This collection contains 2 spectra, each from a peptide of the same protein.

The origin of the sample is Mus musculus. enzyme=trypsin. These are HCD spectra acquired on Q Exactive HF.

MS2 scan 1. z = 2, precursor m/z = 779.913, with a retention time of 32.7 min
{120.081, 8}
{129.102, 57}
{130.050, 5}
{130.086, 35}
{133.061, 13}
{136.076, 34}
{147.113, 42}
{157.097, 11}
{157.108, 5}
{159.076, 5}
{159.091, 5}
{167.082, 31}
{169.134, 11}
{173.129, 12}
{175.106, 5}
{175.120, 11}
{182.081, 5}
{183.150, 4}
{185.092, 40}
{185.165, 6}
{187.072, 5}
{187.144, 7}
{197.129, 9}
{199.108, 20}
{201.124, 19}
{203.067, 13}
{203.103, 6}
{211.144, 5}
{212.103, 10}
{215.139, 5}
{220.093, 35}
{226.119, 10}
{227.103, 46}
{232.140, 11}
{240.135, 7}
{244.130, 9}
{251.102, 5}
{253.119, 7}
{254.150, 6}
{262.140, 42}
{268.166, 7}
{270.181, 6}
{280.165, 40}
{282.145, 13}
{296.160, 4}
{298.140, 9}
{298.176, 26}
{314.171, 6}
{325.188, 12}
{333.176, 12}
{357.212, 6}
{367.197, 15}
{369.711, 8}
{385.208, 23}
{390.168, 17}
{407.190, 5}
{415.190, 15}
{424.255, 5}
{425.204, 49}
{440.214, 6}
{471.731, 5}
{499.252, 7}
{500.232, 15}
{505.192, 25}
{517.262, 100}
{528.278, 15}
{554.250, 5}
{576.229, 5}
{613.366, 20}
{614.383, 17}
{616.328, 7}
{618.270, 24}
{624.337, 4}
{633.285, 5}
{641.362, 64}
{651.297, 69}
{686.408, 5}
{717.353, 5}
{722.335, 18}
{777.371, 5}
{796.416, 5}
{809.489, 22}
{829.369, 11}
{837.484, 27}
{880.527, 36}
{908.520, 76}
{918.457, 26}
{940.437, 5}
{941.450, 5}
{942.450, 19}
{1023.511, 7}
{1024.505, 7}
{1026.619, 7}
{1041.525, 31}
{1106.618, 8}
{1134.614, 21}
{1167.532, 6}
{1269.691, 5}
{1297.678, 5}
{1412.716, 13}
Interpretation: REEIIPVAPEYDK (confidence 90%)
Peak annotations: 147.113 is y1, 262.140 is y2, 425.204 is y3, 554.250 is y4, 651.297 is y5, 722.335 is y6, 918.457 is y8, 415.190 is b3, 528.278 is b4, 641.362 is b5, 369.711 is b6 2+, 837.484 is b7, 908.520 is b8, 1134.614 is b10, 1297.678 is b11, 1412.716 is b12, 129.102 is y1-H2O, 130.086 is y1-NH3, 244.130 is y2-H2O, 407.190 is y3-H2O, 633.285 is y5-H2O, 624.337 is b5-NH3, 613.366 is a5, 809.489 is a7, 880.527 is a8, 1106.618 is a10, 1269.691 is a11, 268.166 is internal PVA, 298.140 is internal APE, 390.168 is internal PEY, 505.192 is internal PEYD, 136.076 is imm Y

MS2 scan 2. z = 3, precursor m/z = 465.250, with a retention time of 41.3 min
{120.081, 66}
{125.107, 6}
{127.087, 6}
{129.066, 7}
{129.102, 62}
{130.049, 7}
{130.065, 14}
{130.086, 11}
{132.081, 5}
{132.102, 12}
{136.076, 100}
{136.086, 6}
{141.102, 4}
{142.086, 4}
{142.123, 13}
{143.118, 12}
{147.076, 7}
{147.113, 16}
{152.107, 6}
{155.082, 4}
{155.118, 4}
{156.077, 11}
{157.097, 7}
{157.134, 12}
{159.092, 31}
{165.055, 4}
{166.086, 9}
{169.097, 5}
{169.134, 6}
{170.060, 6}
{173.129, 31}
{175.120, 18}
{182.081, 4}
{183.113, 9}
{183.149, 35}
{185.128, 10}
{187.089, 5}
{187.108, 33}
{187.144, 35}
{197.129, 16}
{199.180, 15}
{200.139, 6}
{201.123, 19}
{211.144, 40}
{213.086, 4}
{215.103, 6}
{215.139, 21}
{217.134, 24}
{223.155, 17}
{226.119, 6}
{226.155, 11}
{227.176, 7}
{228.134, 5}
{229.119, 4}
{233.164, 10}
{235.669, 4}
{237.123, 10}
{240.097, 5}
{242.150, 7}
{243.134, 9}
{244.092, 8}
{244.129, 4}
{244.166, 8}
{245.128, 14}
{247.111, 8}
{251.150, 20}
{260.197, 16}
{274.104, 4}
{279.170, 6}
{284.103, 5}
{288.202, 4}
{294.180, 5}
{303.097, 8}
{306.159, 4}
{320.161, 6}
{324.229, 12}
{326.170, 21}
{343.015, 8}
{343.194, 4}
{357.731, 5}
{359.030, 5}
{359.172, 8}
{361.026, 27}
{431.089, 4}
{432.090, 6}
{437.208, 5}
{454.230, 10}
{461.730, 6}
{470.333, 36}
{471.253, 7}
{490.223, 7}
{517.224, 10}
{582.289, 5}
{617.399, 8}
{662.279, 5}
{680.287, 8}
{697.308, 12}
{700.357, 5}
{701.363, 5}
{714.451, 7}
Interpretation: DKSGEYPFPLIK (confidence 99%)
Peak annotations: 147.113 is y1, 260.197 is y2, 187.144 is y3 2+, 470.333 is y4, 235.669 is y4 2+, 617.399 is y5, 714.451 is y6, 357.731 is y6 2+, 244.129 is b2, 166.086 is b3 2+, 517.224 is b5, 680.287 is b6, 129.102 is y1-H2O, 130.086 is y1-NH3, 226.119 is b2-H2O, 662.279 is b6-H2O, 274.104 is internal SGE, 324.229 is internal PLI, 120.081 is imm F, 136.076 is imm Y

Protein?
Medium-chain specific acyl-CoA dehydrogenase, mitochondrial (Acadm, P45952).

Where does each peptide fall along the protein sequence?
REEIIPVAPEYDK (57-69), DKSGEYPFPLIK (68-79).

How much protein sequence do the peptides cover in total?
23 of 421 residues; coverage 5%.